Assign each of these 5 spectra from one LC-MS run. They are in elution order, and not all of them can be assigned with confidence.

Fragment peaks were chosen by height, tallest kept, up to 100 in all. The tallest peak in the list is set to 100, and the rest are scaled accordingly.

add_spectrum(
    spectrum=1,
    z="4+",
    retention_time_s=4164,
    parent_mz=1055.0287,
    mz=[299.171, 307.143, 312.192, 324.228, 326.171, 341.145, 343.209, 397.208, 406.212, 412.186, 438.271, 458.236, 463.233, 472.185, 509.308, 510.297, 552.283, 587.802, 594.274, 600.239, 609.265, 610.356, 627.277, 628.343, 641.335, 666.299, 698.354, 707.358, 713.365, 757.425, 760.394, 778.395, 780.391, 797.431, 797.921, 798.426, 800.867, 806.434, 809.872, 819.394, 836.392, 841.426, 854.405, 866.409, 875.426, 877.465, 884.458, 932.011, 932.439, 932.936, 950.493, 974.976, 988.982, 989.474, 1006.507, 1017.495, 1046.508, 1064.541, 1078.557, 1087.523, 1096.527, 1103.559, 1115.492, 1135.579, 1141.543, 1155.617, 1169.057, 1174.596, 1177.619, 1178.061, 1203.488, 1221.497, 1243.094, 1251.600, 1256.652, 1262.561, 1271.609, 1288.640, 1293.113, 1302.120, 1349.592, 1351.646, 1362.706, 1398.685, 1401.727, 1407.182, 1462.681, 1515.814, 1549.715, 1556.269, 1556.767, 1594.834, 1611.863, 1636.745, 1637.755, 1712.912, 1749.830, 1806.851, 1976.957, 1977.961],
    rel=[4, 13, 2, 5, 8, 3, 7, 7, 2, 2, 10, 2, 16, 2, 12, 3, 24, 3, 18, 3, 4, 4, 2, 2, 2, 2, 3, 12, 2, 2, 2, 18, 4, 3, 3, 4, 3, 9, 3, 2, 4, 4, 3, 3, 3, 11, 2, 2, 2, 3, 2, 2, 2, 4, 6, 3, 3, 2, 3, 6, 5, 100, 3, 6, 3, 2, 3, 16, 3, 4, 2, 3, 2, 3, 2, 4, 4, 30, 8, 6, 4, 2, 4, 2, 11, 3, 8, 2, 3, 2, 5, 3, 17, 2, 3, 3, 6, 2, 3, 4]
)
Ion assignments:
y2 307.143
y3 406.212
y4 463.233
y5 594.274
y6 707.358
y7 778.395
y8 877.465
y9 1006.507
y10 1103.559
y10^2 552.283
y11 1174.596
y11^2 587.802
y12 1288.640
y13 1401.727
y15 1611.863
y15^2 806.434
y16 1712.912
b6 713.365
b7 841.426
b10 1115.492
b11 1262.561
b12 1349.592
b13 1462.681
b14 1549.715
b15 1636.745
b16 1749.830
b16^2 875.426
b17 1806.851
b18^2 932.439
b19 1976.957
b19^2 988.982
b20^2 1017.495
b22^2 1096.527
b23^2 1178.061
b24^2 1251.600
b25^2 1302.120
b27^2 1407.182
b30^2 1556.269
y9-17 989.474
y12-17 1271.609
y15-17 1594.834
y15-18^2 797.431
y15-17^2 797.921
y38-18^2 1977.961
b12-18^2 666.299
b15-18^2 809.872
b16-18^2 866.409
b22-18^2 1087.523
b23-18^2 1169.057
b25-18^2 1293.113
b27-17^2 1398.685
int(INA) 299.171
int(TPI) 312.192
int(PII) 324.228
int(PEV) 326.171
int(PDQ) 341.145
int(APEV) 397.208
int(TYF) 412.186
int(PIIN) 438.271
int(PDQM) 472.185
int(PIINA) 509.308
int(PEVAIM) 641.335
y15-17^2 iso1 798.426
b18^2 iso1 932.936
b30^2 iso1 1556.767
b15 iso1 1637.755
Likeliest peptide: LKPDQMQGGC[+57.0215]FSISSLGGLGGTYFTPIINAPEVAIMGVC[+57.0215]K isolated at M+3
Match confidence: 0.70
Competing matches: LKPDQMQGGC[+57.0215]FSISSLGGIGGTYFTPIINAPEVAIMGVC[+57.0215]K isolated at M+3, 0.30
Mass alone cannot separate the I and L versions.

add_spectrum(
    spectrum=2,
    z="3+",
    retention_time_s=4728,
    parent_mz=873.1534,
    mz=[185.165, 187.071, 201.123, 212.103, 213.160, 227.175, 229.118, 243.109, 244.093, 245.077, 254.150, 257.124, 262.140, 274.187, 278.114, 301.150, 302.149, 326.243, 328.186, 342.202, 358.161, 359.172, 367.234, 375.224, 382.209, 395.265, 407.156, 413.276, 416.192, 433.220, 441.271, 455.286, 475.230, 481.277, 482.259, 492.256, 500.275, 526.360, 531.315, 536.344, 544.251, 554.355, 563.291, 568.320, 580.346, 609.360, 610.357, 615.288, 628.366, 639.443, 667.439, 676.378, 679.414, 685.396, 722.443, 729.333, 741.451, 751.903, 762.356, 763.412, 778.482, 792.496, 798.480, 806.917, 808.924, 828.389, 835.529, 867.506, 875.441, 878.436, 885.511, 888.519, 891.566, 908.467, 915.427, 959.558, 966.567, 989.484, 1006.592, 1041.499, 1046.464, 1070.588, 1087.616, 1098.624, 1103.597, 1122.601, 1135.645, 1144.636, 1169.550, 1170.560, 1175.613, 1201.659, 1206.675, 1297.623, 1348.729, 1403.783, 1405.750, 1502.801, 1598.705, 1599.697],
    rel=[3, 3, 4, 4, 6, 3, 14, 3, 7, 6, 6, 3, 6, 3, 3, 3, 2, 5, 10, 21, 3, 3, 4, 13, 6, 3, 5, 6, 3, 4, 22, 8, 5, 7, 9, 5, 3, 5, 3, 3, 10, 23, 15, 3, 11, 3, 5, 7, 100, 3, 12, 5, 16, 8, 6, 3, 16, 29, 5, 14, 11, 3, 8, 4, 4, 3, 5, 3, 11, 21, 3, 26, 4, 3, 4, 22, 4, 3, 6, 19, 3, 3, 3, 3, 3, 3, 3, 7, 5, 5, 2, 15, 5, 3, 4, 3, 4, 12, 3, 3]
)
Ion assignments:
y2 262.140
y3 375.224
y5 531.315
y6 628.366
y7 741.451
y8 888.519
y9 959.558
y10 1087.616
y11 1144.636
y12 1201.659
y13 1348.729
y14 1405.750
y15 1502.801
y15^2 751.903
y16^2 808.924
b2 229.118
b3 342.202
b4 441.271
b5 554.355
b6 667.439
y6-18 610.357
y10-17 1070.588
b5-18 536.344
a2 201.123
a4 413.276
a5 526.360
a6 639.443
int(LV-28) 185.165
int(NP) 212.103
int(LV) 213.160
int(LL) 227.175
int(GGQ) 243.109
int(PGV) 254.150
int(GQA) 257.124
int(SVN) 301.150
int(PGF) 302.149
int(LVL) 326.243
int(DLV) 328.186
int(PGFG) 359.172
int(IPGV) 367.234
int(NPGF) 416.192
int(PGVLD) 482.259
int(PGFGGQ) 544.251
Likeliest peptide: LDLVLLM[+15.9949]SVNPGFGGQAFIPGVLDK isolated at M+1
Match confidence: 0.50
Competing matches: LDLVLLMSVNP[+15.9949]GFGGQAFIPGVLDK isolated at M+1, 0.40
The doubt is over which residue is modified.

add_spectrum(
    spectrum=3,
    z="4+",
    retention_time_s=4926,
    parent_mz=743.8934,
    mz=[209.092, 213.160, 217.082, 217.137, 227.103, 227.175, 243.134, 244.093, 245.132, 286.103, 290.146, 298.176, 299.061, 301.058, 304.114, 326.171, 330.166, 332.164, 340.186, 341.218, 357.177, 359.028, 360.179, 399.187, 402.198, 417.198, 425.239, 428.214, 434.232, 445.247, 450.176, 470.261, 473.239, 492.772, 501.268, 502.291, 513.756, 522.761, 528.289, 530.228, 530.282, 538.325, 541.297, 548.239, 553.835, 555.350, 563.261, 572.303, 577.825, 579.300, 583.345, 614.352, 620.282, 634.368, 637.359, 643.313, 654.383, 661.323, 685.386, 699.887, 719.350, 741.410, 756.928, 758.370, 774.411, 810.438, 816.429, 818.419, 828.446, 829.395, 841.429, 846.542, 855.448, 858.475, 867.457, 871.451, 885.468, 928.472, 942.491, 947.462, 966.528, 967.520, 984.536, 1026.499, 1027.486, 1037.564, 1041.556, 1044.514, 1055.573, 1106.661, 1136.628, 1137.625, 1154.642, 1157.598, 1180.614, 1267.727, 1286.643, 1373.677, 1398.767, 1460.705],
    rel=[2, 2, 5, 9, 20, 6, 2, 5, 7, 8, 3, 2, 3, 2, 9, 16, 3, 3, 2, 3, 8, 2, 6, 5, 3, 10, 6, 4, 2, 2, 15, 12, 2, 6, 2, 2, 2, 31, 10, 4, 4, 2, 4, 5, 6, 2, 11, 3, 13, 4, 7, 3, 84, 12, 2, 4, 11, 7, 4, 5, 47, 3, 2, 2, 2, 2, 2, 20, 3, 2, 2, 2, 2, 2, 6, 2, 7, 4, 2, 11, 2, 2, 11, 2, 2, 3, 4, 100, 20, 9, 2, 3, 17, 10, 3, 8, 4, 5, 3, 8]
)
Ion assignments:
y2 290.146
y3 450.176
y4 563.261
y5 620.282
y6 719.350
y6^2 360.179
y7 818.419
y8 947.462
y9 1044.514
y9^2 522.761
y10 1157.598
y10^2 579.300
y11 1286.643
y12 1373.677
y13 1460.705
b2 227.175
b3 341.218
b4 470.261
b5 583.345
b6 654.383
b7 741.410
b8 828.446
b9 885.468
b10 984.536
b11 1055.573
b12 1154.642
b13 1267.727
b14 1398.767
y9-18 1026.499
y9-17 1027.486
y9-18^2 513.756
b6-17 637.359
b8-18 810.438
b9-18 867.457
b10-18 966.528
b11-18 1037.564
b12-18 1136.628
b12-17 1137.625
a5 555.350
int(PE-18) 209.092
int(VL) 213.160
int(SE) 217.082
int(LM-28) 217.137
int(PE) 227.103
int(EL) 243.134
int(NE) 244.093
int(LM) 245.132
int(SSE-18) 286.103
int(SSE) 304.114
int(PEV) 326.171
int(SEL) 330.166
int(MIS) 332.164
int(ELP) 340.186
int(INE) 357.177
int(ISSE) 417.198
int(PEVV) 425.239
int(NELA) 428.214
int(LMIS) 445.247
Likeliest peptide: LINELASSGVAVLMISSELPEVVGLC[+57.0215]DR isolated at M+1
Match confidence: 0.99
Competing matches: -

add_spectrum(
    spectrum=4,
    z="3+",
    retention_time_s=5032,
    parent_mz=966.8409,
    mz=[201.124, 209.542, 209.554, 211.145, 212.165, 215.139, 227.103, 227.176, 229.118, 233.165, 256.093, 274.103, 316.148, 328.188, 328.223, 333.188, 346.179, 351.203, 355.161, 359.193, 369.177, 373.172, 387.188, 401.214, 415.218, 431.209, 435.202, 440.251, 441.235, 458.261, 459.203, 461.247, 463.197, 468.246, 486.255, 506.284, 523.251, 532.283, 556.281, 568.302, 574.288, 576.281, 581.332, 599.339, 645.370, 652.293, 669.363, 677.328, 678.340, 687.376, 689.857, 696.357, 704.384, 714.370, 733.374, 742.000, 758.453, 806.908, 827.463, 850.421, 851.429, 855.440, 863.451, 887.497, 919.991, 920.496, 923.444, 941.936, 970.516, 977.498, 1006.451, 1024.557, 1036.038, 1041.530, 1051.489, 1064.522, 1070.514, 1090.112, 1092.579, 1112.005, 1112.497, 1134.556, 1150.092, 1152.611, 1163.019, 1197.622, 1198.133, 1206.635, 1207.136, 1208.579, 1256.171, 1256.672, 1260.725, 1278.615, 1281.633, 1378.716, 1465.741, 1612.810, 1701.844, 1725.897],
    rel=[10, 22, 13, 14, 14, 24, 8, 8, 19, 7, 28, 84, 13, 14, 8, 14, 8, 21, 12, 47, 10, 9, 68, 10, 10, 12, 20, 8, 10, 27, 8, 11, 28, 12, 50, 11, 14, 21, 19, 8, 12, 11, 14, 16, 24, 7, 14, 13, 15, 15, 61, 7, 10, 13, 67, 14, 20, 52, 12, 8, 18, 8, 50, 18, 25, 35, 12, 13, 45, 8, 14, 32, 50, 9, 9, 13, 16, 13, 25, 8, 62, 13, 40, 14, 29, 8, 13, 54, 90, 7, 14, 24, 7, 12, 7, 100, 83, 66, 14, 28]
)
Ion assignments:
y3 333.188
y4 461.247
y5 532.283
y6 645.370
y7 758.453
y8 887.497
y9 1024.557
y10 1152.611
y12 1378.716
y12^2 689.857
y13 1465.741
y13^2 733.374
y14 1612.810
y14^2 806.908
y15 1725.897
y15^2 863.451
y16^2 919.991
y17^2 970.516
y18^2 1036.038
y19^2 1092.579
y20^2 1150.092
y21^2 1206.635
y22^2 1256.171
b3 274.103
b4 387.188
b5 486.255
b6 599.339
b7 714.370
y10-17^2 568.302
y21-18^2 1197.622
y21-17^2 1198.133
b3-18 256.093
b4-18 369.177
b5-18 468.246
b6-18 581.332
b7-18 696.357
b10-18 1041.530
a4 359.193
a5 458.261
int(DL-28) 201.124
int(TL) 215.139
int(PE) 227.103
int(LL) 227.176
int(DL) 229.118
int(SDL) 316.148
int(DLV) 328.188
int(TLL) 328.223
int(LMT) 346.179
int(PEQ) 355.161
int(SDLV) 415.218
y16^2 iso1 920.496
y21^2 iso1 1207.136
y22^2 iso1 1256.672
Likeliest peptide: ASDLVLDLMTLLFSPEQHEILAQGTR isolated at M+1
Match confidence: 0.99
Competing matches: -

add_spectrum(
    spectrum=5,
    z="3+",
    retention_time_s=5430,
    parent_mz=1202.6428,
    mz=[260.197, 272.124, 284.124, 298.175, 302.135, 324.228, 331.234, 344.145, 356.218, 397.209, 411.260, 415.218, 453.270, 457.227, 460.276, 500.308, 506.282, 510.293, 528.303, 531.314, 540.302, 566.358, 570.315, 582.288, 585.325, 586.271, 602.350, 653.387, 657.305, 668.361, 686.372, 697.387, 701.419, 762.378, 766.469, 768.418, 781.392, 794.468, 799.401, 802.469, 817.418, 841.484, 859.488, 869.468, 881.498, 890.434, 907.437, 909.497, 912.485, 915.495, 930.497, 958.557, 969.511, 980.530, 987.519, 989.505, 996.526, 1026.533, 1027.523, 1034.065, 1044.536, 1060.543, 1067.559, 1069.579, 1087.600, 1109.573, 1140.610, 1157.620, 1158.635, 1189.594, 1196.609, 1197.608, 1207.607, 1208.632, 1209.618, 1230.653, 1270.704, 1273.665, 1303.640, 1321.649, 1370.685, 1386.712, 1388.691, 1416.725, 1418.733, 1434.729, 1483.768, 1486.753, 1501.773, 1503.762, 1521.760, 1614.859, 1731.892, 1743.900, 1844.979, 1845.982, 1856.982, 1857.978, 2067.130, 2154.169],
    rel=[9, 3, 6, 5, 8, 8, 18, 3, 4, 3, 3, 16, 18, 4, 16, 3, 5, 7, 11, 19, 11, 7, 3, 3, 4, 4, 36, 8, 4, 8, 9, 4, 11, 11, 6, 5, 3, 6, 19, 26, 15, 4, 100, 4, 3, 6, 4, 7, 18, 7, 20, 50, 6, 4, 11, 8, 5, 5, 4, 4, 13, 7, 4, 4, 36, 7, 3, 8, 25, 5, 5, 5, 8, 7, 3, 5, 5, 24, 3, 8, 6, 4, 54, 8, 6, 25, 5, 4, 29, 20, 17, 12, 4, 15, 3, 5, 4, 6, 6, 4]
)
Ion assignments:
y2 260.197
y3 331.234
y4 460.276
y5 531.314
y6 602.350
y7 701.419
y8 802.469
y9 859.488
y10 958.557
y11 1087.600
y12 1158.635
y13 1273.665
y14 1388.691
y15 1501.773
y16 1614.859
y17 1743.900
y18 1856.982
b3 302.135
b4 415.218
b5 528.303
b6 585.325
b7 686.372
b8 817.418
b9 930.497
b10 987.519
b11 1044.536
b12 1207.607
b13 1321.649
b14 1434.729
b15 1521.760
y9-18 841.484
y11-18 1069.579
y14-18 1370.685
y15-18 1483.768
b3-18 284.124
b4-18 397.209
b5-18 510.293
b7-18 668.361
b8-18 799.401
b9-18 912.485
b10-18 969.511
b11-18 1026.533
b12-18 1189.594
b13-18 1303.640
b14-18 1416.725
b15-18 1503.762
a5 500.308
int(AAE) 272.124
int(LDD) 344.145
int(ELL) 356.218
int(LLDD) 457.227
y18 iso1 1857.978
Likeliest peptide: ATELLGTMLGGYNISP[+15.9949]LIELLDDAEVGTVAAEALK isolated at M+2
Match confidence: 0.90
Competing matches: -

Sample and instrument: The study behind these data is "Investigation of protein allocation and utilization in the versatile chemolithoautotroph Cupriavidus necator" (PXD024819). The sample was taken from Cupriavidus necator H16. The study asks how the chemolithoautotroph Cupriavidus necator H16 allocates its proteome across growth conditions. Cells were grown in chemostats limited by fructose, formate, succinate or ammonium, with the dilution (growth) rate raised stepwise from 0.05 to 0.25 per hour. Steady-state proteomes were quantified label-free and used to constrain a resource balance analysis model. The sample: strain: H16 (DSM 428); genome: GCA_000009285.2; material: whole cells; setting: chemostat steady state; medium: minimal medium, ammonium limitation (fructose carbon source); dilution rate: 0.25 per hour. The enzyme used for digestion was trypsin. Mass spectrometer: Q Exactive HF. Fragmentation method: HCD.